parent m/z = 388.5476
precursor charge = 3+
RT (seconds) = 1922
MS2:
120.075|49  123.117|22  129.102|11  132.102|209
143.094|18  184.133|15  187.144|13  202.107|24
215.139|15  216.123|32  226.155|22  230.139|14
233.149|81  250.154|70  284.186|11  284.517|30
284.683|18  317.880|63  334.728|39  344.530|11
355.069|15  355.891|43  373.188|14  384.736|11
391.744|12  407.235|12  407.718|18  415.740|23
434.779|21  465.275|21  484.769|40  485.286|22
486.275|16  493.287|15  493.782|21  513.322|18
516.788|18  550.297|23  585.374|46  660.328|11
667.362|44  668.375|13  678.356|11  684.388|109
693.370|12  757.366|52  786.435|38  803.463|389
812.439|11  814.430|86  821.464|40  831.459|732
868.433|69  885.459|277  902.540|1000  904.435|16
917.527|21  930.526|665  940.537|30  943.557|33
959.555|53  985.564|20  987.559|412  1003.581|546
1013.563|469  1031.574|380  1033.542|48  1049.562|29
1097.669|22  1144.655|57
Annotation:
y1+ 132.102
b2+ 226.155
b3+ 373.188
b4+ 486.275
y4+ 550.297
y5+ 678.356
b7-CH4SO+ 821.464
b7-NH3+ 868.433
b7+ 885.459
Possible identities:
1. KPM(+15.99)LQRDFI, probability 0.90
Modifications: oxidation on M3 | Elemental formula: C52H86N14O14S | Calculated monoisotopic mass: 1162.6169 Da | Neutral mass: 1162.621 Da

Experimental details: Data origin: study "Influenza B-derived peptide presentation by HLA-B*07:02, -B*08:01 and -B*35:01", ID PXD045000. Species of origin: Homo sapiens. The sample: strain: C1R.B*07:02; material: B-lymphoblastoid cells; genotype: transfected with HLA-B*07:02; treatment: uninfected; extract: HLA class I peptides immunopurified with W6/32 antibody; fraction: pool 9. Measurement was carried out with no protease digestion. What were the spectra measured on? Q Exactive.